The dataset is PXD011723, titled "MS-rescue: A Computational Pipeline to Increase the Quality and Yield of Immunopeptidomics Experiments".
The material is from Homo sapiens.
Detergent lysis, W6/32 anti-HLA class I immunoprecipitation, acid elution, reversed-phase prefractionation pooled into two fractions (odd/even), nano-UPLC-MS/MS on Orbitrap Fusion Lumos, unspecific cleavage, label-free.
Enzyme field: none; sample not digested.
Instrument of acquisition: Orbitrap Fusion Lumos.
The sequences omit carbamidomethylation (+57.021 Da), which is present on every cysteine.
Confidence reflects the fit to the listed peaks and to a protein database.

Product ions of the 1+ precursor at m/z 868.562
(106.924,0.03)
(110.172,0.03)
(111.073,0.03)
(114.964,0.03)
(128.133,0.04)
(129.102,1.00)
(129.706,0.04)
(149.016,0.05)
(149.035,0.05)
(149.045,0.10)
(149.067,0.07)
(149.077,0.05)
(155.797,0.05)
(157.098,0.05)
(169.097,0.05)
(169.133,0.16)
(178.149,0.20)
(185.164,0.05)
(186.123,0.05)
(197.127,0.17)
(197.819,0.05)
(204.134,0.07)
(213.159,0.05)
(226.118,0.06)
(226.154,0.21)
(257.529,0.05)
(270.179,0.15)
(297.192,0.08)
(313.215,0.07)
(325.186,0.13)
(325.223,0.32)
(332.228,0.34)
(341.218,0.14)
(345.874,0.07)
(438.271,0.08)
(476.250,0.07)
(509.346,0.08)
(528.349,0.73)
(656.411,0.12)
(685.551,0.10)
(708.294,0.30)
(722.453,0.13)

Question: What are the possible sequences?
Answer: VLGAPVKGK
Estimated confidence: 99%
Could also be: none in contention

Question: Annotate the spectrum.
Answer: y1-H2O (129.102); a2 (185.164); y2-H2O (186.123); y2 (204.134); b2 (213.159); internal GAP (226.118); b3 (270.179); internal GAPV (325.186); internal PVK (325.223); y3 (332.228); b4 (341.218); b5 (438.271); y5 (528.349); y7 (656.411); b8 (722.453)

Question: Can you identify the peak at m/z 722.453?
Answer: The identity of the m/z 722.453 peak is b8: the first 8 residues (VLGAPVKG), charge 1+.